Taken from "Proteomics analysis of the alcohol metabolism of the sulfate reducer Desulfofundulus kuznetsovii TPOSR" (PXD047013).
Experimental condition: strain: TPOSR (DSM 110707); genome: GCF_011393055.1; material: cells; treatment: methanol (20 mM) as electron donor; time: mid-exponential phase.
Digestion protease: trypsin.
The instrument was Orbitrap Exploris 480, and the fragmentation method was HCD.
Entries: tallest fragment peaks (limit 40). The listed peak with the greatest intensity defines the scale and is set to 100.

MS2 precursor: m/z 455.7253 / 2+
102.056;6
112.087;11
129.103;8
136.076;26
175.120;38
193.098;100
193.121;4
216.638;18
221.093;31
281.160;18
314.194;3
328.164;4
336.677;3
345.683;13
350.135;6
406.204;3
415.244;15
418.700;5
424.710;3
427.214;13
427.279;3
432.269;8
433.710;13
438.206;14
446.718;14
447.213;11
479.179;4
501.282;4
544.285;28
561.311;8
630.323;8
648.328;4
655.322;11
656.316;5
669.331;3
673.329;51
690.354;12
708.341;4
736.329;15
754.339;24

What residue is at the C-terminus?
Arginine (R)

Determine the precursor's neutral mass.
Computed: 909.436 Da. Method: (m/z − 1.00728) × 2.

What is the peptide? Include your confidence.
GYEETRR (98%)

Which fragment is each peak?
y1 at 175.120 | y3 at 432.269 | y4 at 561.311 | y4++ at 281.160 | y5 at 690.354 | y5++ at 345.683 | y6++ at 427.214 | b2 at 221.093 | b3 at 350.135 | b4 at 479.179 | b6 at 736.329 | y2-NH3 at 314.194 | y3-NH3 at 415.244 | y4-NH3 at 544.285 | y5-NH3 at 673.329 | y5-H2O++ at 336.677 | y6-NH3++ at 418.700 | a2 at 193.098 | p-H2O++ at 446.718 | p-NH3++ at 447.213 | immonium E at 102.056 | immonium R-NH3 at 112.087 | immonium Y at 136.076

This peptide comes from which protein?
Aspartate aminotransferase (SAMN02745219_03478, A0A1M6MMJ2, Desulfofundulus thermosubterraneus), residues 75 to 81.

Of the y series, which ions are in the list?
y1, y3, y4, y5 and y6.

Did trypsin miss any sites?
After R6; 1 in total.